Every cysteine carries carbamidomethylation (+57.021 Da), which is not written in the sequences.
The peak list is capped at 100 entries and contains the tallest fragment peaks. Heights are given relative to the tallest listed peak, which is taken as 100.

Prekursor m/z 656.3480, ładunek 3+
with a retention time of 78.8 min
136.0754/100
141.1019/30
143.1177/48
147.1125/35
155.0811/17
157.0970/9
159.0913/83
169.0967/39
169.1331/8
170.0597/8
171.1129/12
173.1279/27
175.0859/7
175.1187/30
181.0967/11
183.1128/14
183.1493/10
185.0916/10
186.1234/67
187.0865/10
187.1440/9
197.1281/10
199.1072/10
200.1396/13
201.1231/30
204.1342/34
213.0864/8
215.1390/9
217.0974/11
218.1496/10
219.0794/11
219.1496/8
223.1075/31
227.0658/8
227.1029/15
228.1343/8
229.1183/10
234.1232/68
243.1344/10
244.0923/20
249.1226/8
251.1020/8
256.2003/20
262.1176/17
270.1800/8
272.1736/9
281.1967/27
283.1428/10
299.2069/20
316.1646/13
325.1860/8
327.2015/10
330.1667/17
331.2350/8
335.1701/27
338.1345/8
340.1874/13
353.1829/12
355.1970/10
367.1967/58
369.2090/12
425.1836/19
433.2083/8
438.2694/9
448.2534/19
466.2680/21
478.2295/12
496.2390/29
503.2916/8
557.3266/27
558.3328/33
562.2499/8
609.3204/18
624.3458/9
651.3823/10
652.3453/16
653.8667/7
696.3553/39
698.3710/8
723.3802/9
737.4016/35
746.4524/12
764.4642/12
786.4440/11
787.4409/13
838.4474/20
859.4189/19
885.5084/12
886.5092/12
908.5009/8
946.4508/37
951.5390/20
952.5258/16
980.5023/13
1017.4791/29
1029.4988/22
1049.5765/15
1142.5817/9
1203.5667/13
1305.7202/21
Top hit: GKLPGPTLWASYSLEYGK [confident]
Mods: none
Monoisotopic mass: 1966.0200 Da
Precursor mass error: +1.1 ppm
Share of listed intensity explained: 42%
Cleavages seen: 13 of 17
Protein match: Adenine phosphoribosyltransferase (APRT, P07741)
Protein positions: 90-107
Residues the ladder does not order: G1-K2, P4-T7
Fragment matches:
imm(Y): 136.0754
b3-18^2: 141.1019
y1: 147.1125
imm(W): 159.0913
b2-17: 169.0967
b2: 186.1234
y2: 204.1342
b3-18: 281.1967
b3: 299.2069
int(SLE): 330.1667
int(SYS): 338.1345
int(PGPT): 353.1829
y3: 367.1967
int(PGPTL): 466.2680
y4-18: 478.2295
y4: 496.2390
y5: 609.3204
b7: 651.3823
int(PGPTLW): 652.3453
y6: 696.3553
b8-18: 746.4524
b8: 764.4642
y7: 859.4189
y8: 946.4508
y9: 1017.4791
y10: 1203.5667

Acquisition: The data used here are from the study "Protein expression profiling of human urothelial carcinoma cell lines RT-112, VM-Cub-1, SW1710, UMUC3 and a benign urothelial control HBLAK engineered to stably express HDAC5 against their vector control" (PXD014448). The biological source of the sample is Homo sapiens. The study examines how stable lentiviral overexpression of HDAC5 changes the proteome of four urothelial carcinoma cell lines (RT112, VM-Cub-1, SW1710, UM-UC-3), each compared with its vector-only control. A benign immortalized urothelial cell line (HBLAK) with vector only was included as a non-cancerous reference. Recorded for this sample: strain: SW1710; material: cultured cells; genotype: HDAC5 overexpression (lentiviral); health: urothelial carcinoma; medium: DMEM GlutaMAX with 10% fetal calf serum. The protease used was trypsin. Instrument and fragmentation method: Q Exactive, HCD.